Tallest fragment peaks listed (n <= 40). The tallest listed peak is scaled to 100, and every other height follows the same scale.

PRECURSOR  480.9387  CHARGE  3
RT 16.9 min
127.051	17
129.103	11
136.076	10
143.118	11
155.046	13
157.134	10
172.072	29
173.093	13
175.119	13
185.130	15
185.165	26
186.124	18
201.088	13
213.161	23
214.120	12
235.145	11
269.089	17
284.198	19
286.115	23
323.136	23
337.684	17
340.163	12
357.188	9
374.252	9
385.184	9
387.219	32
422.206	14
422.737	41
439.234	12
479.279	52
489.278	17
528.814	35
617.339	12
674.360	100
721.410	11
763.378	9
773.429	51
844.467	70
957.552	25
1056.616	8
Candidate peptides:
#1 GNNVVLAVGQDAKR (firm)
PTMs: none
Calculated mass: 1439.7845 Da
Precursor mass error: +6.8 ppm
Cleavages seen: 11 of 13
Fragment assignments: y_1 = 175.12, y_3 = 374.25, y_4 = 489.28, y_5 = 617.34, y_6 = 674.36, y_6^2 = 337.68, y_7 = 773.43, y_7^2 = 387.22, y_8 = 844.47, y_8^2 = 422.74, y_9 = 957.55, y_9^2 = 479.28, y_10 = 1056.62, y_10^2 = 528.81, b_2 = 172.07, b_3 = 286.12, b_4 = 385.18, b_2-17 = 155.05, b_3-17 = 269.09, a_4 = 357.19, LA-28 internal = 157.13, LA internal = 185.13, VL-28 internal = 185.17, NV-28 internal = 186.12, VL internal = 213.16, NV internal = 214.12, VLA internal = 284.20

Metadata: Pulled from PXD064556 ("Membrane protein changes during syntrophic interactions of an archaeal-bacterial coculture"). Organisms in this study: Nitratidesulfovibrio vulgaris str. Hildenborough and Methanococcus maripaludis S2. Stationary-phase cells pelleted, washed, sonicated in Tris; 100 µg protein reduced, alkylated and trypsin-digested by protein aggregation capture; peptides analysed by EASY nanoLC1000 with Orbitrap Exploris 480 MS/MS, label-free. Digestion enzyme: trypsin. Tandem mass spectra were obtained on Orbitrap Exploris 480 by means of HCD fragmentation.